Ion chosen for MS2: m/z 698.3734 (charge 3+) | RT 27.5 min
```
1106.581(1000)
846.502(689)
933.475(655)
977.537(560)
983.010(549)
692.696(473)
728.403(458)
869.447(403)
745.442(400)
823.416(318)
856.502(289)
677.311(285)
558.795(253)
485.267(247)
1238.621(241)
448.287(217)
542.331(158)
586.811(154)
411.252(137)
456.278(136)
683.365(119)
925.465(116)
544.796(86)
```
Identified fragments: y_10 = 1106.581, y_8 = 846.502, y_17^2 = 933.475, y_9 = 977.537, y_18^2 = 983.010, prec-17^3 = 692.696, b_7 = 728.403, y_16^2 = 869.447, y_7 = 745.442, b_15^2 = 823.416, b_8 = 856.502, b_10^2 = 558.795, b_9-18^2 = 485.267, b_5 = 542.331, y_12^2 = 683.365, y_10-18^2 = 544.796
Sequence: KVQSVGEKMEMTTPVITSK - confident, 99%
Calculated mass: 2092.0908 Da
Intensity explained: 84%

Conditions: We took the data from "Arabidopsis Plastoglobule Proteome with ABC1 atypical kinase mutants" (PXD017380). Species: Arabidopsis thaliana. Proteins were digested with trypsin. Measured on Q Exactive.